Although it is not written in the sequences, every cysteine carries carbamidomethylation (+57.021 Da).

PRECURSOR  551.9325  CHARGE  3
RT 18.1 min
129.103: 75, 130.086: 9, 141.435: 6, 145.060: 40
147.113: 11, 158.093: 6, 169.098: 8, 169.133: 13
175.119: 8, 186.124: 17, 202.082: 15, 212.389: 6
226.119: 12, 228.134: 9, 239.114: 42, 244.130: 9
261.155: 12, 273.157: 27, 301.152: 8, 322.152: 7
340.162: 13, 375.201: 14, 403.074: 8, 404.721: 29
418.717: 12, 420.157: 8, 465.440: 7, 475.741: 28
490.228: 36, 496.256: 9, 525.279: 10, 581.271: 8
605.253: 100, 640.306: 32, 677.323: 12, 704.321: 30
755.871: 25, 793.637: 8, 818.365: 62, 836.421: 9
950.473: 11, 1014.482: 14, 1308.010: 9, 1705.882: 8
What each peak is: 147.113 is y1 +K | 261.155 is y2 +N | 375.201 is y3 +N | 490.228 is y4 +D | 605.253 is y5 +D | 704.321 is y6 +V | 818.365 is y7 +N | 1014.482 is y9 +PV | 677.323 is y12^2 +THT | 145.060 is b2 +SG | 202.082 is b3 +G | 301.152 is b4 +V | 640.306 is b7 +THT | 836.421 is b9 +PV | 418.717 is b9^2 | 950.473 is b10 +N | 475.741 is b10^2 | 525.279 is b11^2 +V | 129.103 is y1-H2O | 130.086 is y1-NH3 | 244.130 is y2-NH3 | 273.157 is a4 | 239.114 is int. TH | 322.152 is int. THT-H2O | 340.162 is int. THT
Top hit: SGGVTHTPVNVDDNNK
Conf.: 99%
Other possibilities: -
Elemental formula: C67H108N22O27 | Calculated mass: 1652.7754 Da | Matched intensity: 76% | Source protein: Extracellular matrix protein A (ecmA, Q54YG2) | Organism: Dictyostelium discoideum | Observed mass: 1652.776 Da | Residues whose order the peaks leave open: S1-G2, T5-T7, P8-V9

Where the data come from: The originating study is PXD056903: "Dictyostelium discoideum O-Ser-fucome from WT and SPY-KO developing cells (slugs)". This sample is of Dictyostelium discoideum origin. Anti-FOS antibody bead immunoprecipitation from CHAPS lysate, elution with methylfucoside in urea, reduction, alkylation, LysC/trypsin digestion, C18 cleanup; nanoLC 75 min gradient, Q Exactive Plus, stepped HCD, top 20. The sample: strain: AX3; genotype: wild type; treatment: immunoprecipitation with anti-O-Ser-fucose antibody; extract: anti-FOS immunoprecipitate. The peptides come from proteins digested with trypsin. Fragmentation: HCD; instrument: Q Exactive Plus.